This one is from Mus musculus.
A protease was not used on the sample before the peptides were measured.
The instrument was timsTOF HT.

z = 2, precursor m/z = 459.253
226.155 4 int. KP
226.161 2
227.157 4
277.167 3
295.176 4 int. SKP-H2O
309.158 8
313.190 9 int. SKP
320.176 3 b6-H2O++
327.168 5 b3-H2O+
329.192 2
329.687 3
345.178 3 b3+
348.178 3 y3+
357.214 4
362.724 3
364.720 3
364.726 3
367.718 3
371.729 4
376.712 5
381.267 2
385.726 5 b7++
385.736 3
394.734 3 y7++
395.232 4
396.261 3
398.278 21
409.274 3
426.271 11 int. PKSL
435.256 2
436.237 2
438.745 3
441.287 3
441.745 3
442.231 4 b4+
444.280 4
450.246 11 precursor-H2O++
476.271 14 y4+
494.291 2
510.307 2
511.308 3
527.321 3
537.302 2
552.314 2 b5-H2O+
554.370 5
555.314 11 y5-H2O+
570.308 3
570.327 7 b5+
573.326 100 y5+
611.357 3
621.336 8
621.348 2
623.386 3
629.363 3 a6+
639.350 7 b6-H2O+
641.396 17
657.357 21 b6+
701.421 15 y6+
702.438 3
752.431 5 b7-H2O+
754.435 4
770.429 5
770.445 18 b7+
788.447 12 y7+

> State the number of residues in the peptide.
Length: 8 residues.

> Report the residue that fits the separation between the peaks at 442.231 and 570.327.
The interval measures 128.096 and matches lysine (K), residue mass 128.095.

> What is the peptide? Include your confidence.
(+42.01)-SSKPKSLE (0.99)

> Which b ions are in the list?
b3, b4, b5, b6 and b7.

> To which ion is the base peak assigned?
The peak at m/z 573.326 is assigned to y5+, which represents the last 5 residues (PKSLE), charge 1+.

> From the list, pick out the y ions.
y3, y4, y5, y6 and y7.

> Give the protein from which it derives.
Arginase-1 (Arg1, Q61176), residues 2 to 9 (not unique: other genes encoding it, 1).